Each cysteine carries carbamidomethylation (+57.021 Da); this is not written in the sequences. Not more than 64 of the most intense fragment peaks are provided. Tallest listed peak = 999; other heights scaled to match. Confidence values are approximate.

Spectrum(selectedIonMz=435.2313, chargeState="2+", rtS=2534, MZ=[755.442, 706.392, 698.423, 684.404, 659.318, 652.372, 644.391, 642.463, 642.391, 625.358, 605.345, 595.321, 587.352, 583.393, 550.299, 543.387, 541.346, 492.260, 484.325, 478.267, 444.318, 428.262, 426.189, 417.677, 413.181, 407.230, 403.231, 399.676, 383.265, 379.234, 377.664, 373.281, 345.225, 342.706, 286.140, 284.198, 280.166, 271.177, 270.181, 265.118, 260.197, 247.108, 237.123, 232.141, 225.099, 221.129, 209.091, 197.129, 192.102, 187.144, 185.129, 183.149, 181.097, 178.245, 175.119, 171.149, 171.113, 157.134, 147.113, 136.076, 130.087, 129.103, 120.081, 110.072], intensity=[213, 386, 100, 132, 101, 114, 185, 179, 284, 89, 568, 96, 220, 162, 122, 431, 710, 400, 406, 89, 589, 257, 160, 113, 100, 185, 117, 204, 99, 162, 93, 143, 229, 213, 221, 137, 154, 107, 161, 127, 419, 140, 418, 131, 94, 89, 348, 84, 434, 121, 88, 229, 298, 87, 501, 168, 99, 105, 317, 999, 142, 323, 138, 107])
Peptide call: YTLM(ox)IGR (confident)
Mass error: +0.4 ppm
Matched intensity: 36%
Bonds covered: 6 of 6
Precursor neutral mass: 868.448 Da
Ion assignments: 175.12: y1; 232.14: y2; 345.23: y3; 492.26: y4; 605.35: y5; 706.39: y6; 265.12: b2; 428.26: y4-CH4SO; 541.35: y5-CH4SO; 642.39: y6-CH4SO; 247.11: b2-H2O; 237.12: a2; 403.23: parent-CH4SO^2; 136.08: Imm-Y

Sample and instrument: Sample: Moorella thermoacetica ATCC 39073. Proteomics of the Moorella thermoacetica-CdS photosynthetic biohybrid system, aiming to clarify electron transport, CO2 fixation and energy production. Sample details: strain: ATCC 39073. Proteolytic enzyme: trypsin. Fragmentation was carried out by HCD, with Orbitrap Fusion Lumos as the instrument.